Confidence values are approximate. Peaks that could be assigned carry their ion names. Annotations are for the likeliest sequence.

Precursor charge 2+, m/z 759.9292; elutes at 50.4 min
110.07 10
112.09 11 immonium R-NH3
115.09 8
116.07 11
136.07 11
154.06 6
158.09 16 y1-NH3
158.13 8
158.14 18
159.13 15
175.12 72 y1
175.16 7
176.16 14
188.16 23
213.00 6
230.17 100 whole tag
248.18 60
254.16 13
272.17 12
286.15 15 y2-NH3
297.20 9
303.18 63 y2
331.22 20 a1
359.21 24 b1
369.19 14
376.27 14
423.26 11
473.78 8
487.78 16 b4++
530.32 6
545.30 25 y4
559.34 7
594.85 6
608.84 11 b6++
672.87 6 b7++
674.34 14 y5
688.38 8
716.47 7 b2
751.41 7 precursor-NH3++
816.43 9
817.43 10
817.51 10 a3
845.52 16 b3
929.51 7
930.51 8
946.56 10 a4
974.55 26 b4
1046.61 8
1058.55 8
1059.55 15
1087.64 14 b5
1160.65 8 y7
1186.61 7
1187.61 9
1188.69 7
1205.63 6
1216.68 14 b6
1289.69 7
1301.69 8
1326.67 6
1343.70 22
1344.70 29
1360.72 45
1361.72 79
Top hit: (tmt)-EK(tmt)EELEQR
Confidence in the match: 99%
Formula: C59[13C]8H113N15[15N]2O22; Theoretical neutral mass: 1517.8455 Da; Precursor error: -1.1 ppm; Intensity explained: 46%

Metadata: The origin of the sample is Homo sapiens. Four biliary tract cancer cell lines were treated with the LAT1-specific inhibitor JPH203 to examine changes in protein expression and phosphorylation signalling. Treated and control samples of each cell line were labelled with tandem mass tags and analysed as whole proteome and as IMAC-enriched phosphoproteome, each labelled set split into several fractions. The protease used was trypsin. Instrument used: Q Exactive.